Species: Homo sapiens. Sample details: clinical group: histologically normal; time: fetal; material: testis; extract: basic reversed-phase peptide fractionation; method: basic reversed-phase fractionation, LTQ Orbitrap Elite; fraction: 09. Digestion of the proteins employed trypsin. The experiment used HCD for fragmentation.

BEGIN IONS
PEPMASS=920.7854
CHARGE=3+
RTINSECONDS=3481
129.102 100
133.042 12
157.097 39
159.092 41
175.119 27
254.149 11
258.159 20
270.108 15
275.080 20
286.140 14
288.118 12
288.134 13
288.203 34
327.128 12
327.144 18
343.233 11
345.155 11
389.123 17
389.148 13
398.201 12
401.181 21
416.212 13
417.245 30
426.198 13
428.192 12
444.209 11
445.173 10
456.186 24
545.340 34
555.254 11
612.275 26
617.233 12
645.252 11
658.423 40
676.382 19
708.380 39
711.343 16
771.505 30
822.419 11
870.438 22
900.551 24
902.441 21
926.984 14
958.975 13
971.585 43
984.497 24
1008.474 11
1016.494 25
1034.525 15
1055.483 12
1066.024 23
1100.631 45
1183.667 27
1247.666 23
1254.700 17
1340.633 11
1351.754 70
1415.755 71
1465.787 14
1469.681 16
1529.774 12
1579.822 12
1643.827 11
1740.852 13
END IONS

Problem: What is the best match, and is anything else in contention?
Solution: GVEGTWVDIC[Carbamidomethyl]NNPAM[Oxidation]EAEILKEIR
Confidence: 99%

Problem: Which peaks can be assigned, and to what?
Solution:
mz,ion
175.119,y1
288.203,y2
417.245,y3
545.340,y4
658.423,y5
771.505,y6
900.551,y7
971.585,y8
1100.631,y9
1247.666,y10
1415.755,y12
708.380,y12^2+
1643.827,y14
822.419,y14^2+
902.441,y15^2+
958.975,y16^2+
1016.494,y17^2+
1066.024,y18^2+
157.097,b2
286.140,b3
444.209,b5
1183.667,y10-CH4SO
1254.700,y11-CH4SO
1351.754,y12-CH4SO
676.382,y12-CH4SO^2+
870.438,y15-CH4SO^2+
926.984,y16-CH4SO^2+
984.497,y17-CH4SO^2+
426.198,b5-H2O
612.275,b6-H2O
711.343,b7-H2O
129.102,a2
416.212,a5
270.108,int EGT-H2O
275.080,int C[Carbamidomethyl]N
288.118,int EGT
288.134,int TW
327.144,int GTW-H2O
345.155,int GTW
389.123,int C[Carbamidomethyl]NN
389.148,int DIC[Carbamidomethyl]
401.181,int WVD
445.173,int PAM[Oxidation]E
645.252,int PAM[Oxidation]EAE
133.042,immonium C(cam)
159.092,immonium W

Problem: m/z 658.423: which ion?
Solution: The identity of the m/z 658.423 peak is y5: the last 5 residues (LKEIR), charge 1+.

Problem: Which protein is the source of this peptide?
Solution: Long-chain-fatty-acid--CoA ligase 4 (ACSL4, O60488), residues 631 to 654.

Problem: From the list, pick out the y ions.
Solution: y1, y2, y3, y4, y5, y6, y7, y8, y9, y10, y12, y14, y15, y16, y17 and y18.

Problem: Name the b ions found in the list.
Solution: b2, b3 and b5.